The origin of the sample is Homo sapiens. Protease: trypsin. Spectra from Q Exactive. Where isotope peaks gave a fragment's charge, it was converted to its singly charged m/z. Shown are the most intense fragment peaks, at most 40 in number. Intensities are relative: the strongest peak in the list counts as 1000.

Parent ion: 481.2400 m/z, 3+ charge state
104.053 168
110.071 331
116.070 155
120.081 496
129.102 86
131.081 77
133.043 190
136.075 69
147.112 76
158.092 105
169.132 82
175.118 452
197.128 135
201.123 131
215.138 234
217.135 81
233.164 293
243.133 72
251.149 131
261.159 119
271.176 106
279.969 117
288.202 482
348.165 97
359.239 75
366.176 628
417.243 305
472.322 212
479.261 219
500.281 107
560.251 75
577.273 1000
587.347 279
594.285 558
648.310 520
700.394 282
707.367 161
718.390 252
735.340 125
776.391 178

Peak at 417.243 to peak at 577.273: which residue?
Observed difference: 160.030. Matching residue: cysteine (C) with carbamidomethylation. Residue mass: 160.031.

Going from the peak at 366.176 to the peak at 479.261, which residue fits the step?
The spacing of 113.085 matches leucine or isoleucine (L/I), whose residue mass is 113.084.

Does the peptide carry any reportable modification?
Yes, it has carbamidomethylation on C9.

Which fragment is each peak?
577.273,y4
366.176,b3
594.285,b5
648.310,y5
288.202,y2
175.118,y1
110.071,Imm-H
417.243,y3
215.138,internal-EL-28
479.261,b4
133.043,Imm-C(cam)
776.391,b7-18
707.367,b6
251.149,internal-LH
201.123,a2
735.340,y6
271.176,y2-17
158.092,y1-17
348.165,b3-18
560.251,y4-17
243.133,internal-EL

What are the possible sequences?
DLHLDLSAC[+57.0215]ELR
Match confidence: 99%

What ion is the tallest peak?
The identity of the m/z 577.273 peak is y4: the last 4 residues (CELR), charge 1+.

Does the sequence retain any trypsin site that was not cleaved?
Count: 0.

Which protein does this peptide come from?
Capping protein, Arp2/3 and myosin-I linker protein 2 (CARMIL2, Q6F5E8), residues 494 to 505.

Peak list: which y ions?
y1, y2, y3, y4, y5 and y6.